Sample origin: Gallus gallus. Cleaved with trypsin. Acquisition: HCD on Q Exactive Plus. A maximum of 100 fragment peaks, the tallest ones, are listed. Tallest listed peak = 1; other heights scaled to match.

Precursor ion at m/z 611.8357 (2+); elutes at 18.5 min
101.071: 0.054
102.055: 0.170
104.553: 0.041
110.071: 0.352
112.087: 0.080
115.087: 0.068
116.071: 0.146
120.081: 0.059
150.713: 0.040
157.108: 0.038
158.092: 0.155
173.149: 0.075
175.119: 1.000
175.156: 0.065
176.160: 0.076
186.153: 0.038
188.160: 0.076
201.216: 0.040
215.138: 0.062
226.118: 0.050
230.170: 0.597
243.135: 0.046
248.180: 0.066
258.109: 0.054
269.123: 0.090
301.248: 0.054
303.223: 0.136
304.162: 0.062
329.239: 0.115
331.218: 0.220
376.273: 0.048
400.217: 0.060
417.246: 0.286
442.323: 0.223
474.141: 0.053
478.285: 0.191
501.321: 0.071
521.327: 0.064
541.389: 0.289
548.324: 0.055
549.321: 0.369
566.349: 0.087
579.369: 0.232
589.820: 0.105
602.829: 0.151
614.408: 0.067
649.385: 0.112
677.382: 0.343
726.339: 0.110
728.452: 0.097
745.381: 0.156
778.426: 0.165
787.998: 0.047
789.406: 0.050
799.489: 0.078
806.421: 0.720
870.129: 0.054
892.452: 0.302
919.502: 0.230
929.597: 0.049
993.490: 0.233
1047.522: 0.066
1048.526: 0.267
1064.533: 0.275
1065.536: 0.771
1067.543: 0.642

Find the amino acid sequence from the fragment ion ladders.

Precursor m/z 611.8357 at 2+ works out to 1221.657 Da neutral mass.

From a start of water plus a proton (19.018), the y ions read from the C-terminal end:
y1 175.119: +156.101 = R
y2 304.162: +129.043 = E
y3 417.246: +113.084 = L/I
y(n) 745.381: +328.135 = a gap, left open
y(n) 892.452: +147.071 = F
Final y -> MH+: 330.21 = T with the terminal +229.16

b series (read from the N-terminus; start 1.007, a proton):
b1 331.218: +330.211 = T with the terminal +229.16
b2 478.285: +147.067 = F
b3 549.321: +71.036 = A
b4 677.382: +128.061 = Q
b5 806.421: +129.039 = E
b6 919.502: +113.081 = L/I
From the last b ion up to MH+ less water: 285.15 = a mass that would fit E + R, or V + W

The matching peptide is (tmt)-TFAQELER; 1221.656 Da is its calculated mass. The ladders do not distinguish L from I.

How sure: firm, 99%
Peak labels:
* 175.119 = y1
* 806.421 = b5
* 230.170 = whole tag
* 549.321 = b3
* 677.382 = b4
* 892.452 = y7
* 417.246 = y3
* 919.502 = b6
* 331.218 = b1
* 478.285 = b2
* 102.055 = E immonium
* 778.426 = a5
* 745.381 = y6
* 158.092 = y1-NH3
* 602.829 = prec-H2O++
* 303.223 = a1
* 649.385 = a4
* 112.087 = R-NH3 immonium
* 521.327 = a3
* 215.138 = internal EL-CO
* 304.162 = y2
* 400.217 = y3-NH3
* 120.081 = F immonium
* 101.071 = Q immonium
* 258.109 = internal QE
* 789.406 = b5-NH3
* 243.135 = internal EL
* 157.108 = y1-H2O
Probably mixed in: (tmt)-GITINAAHVEYSTAR, charge 3, m/z 611.33; its peaks: b3 501.321, b4 614.408, y6 726.339, b5 728.452, b6 799.489